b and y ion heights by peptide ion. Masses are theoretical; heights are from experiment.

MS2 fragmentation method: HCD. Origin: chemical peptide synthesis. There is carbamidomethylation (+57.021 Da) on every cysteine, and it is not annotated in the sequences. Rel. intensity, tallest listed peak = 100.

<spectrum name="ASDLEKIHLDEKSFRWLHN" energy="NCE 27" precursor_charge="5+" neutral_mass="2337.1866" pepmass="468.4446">
<mass>133.061 159.076 270.120 274.103 363.196 383.204 387.187 406.212 436.730 447.738 480.246 482.249 504.280 527.936 544.293 561.793 565.630 569.283 608.329 608.815 644.325 651.343 666.328 689.037 690.362 722.870 727.380 791.400 847.942 959.485</mass>
<int>49 32 15 15 4 4 4 38 2 6 30 21 4 28 17 64 19 4 38 21 4 100 36 77 4 30 23 21 11 4</int>
<label>"y1" "b2" "y2" "b3" "y5²⁺" "y3" "b4" "y9³⁺" "y6²⁺" "b8²⁺" "y7²⁺" "y11³⁺" "b9²⁺" "y12³⁺" "y8²⁺" "b10²⁺" "y13³⁺" "y4" "y14³⁺" "y9²⁺" "b6" "y15³⁺" "y10²⁺" "y16³⁺" "b12²⁺" "y11²⁺" "y17³⁺" "y12²⁺" "y13²⁺" "y7"</label>
</spectrum>

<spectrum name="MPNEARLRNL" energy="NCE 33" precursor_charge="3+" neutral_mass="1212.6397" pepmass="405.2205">
<mass>132.102 371.738 402.246 436.259 484.758 493.281 515.330 541.807 968.509</mass>
<int>1 11 2 4 5 33 3 100 8</int>
<label>"y1" "y6²⁺" "y3" "y7²⁺" "b8²⁺" "y8²⁺" "y4" "y9²⁺" "b8"</label>
</spectrum>

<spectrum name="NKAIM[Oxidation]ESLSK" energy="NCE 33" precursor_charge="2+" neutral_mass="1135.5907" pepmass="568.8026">
<mass>147.113 234.145 243.145 314.182 347.229 395.692 427.266 434.261 495.750 511.781 563.304 574.302 703.344 710.339 790.376 823.423 894.460 903.460 990.492</mass>
<int>24 48 54 52 10 2 17 21 2 45 15 3 4 33 6 56 100 7 4</int>
<label>"y1" "y2" "b2" "b3" "y3" "b7²⁺" "b4" "y4" "b9²⁺" "y9²⁺" "y5" "b5" "b6" "y6" "b7" "y7" "y8" "b8" "b9"</label>
</spectrum>

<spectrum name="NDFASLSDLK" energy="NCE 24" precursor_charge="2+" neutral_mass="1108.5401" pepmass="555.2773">
<mass>147.113 230.077 260.197 375.224 377.146 440.742 448.183 462.256 498.256 535.215 575.340 662.372 733.409 880.477 995.504</mass>
<int>5 81 13 5 60 6 15 19 3 3 19 78 100 90 11</int>
<label>"y1" "b2" "y2" "y3" "b3" "y8²⁺" "b4" "y4" "y9²⁺" "b5" "y5" "y6" "y7" "y8" "y9"</label>
</spectrum>

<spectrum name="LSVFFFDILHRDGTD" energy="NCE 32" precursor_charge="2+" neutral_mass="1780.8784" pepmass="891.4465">
<mass>201.123 300.192 447.260 563.242 594.786 668.320 700.301 741.854 791.388 813.385 834.904 856.424 926.469 1041.496 1188.564 1335.633 1482.701</mass>
<int>41 32 17 44 16 19 73 49 16 73 19 10 66 78 100 80 38</int>
<label>"b2" "b3" "b4" "y5" "y10²⁺" "y11²⁺" "y6" "y12²⁺" "y13²⁺" "y7" "y14²⁺" "b7" "y8" "y9" "y10" "y11" "y12"</label>
</spectrum>